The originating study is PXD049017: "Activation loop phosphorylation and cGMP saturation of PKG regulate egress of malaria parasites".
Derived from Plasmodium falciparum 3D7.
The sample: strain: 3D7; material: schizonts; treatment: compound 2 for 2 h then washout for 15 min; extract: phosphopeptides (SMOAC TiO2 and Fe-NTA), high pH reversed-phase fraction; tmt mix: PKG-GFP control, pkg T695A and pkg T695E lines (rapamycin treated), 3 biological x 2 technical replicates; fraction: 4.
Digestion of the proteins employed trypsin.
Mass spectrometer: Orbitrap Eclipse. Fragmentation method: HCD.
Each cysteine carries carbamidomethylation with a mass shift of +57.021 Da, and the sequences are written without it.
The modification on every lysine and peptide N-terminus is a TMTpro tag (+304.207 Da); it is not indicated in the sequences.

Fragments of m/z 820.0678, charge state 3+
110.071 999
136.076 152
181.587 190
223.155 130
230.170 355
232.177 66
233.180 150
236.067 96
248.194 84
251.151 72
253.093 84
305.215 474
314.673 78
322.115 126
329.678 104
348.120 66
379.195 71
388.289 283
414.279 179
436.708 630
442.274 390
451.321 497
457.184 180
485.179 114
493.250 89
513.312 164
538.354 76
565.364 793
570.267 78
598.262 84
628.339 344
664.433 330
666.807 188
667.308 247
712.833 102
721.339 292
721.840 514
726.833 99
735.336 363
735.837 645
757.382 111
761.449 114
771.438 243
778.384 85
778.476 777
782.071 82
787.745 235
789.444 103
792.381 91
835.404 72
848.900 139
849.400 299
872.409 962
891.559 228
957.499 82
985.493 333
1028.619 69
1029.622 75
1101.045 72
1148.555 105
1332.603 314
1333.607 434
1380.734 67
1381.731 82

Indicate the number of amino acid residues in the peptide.
15 residues in total.

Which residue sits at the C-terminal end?
K, lysine.

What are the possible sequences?
  HADEDIYS(ph)DHINVNK [99%]

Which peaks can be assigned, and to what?
110.071 imm H, 872.409 b5+, 565.364 y2+, 778.476 y4+, 735.837 b10-H3PO4++ isotope, 436.708 b5++, 451.321 y1+, 305.215 cleaved tag, 1333.607 b9-H3PO4+ isotope, 442.274 b1+, 735.336 b10-H3PO4++, 628.339 b3+, 985.493 b6+, 664.433 y3+, 1332.603 b9-H3PO4+, 667.308 b9-H3PO4++ isotope, 891.559 y5+, 666.807 b9-H3PO4++, 414.279 a1+, 513.312 b2+, 136.076 imm Y, 848.900 b12-H3PO4++, 223.155 int HI-CO, 761.449 y4-NH3+, 757.382 b4+, 1148.555 b7+, 493.250 b6++, 253.093 int DH, 957.499 a6+, 314.673 b3++, 1029.622 y6+ isotope, 251.151 int HI, 379.195 b4++, 1028.619 y6+

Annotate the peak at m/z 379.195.
What appears at m/z 379.195 is b4++, namely the first 4 residues (HADE), charge 2+.

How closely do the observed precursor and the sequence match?
With a calculated m/z of 820.0680, the error comes to -0.3 ppm.

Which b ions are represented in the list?
b1, b2, b3, b4, b5, b6 and b7.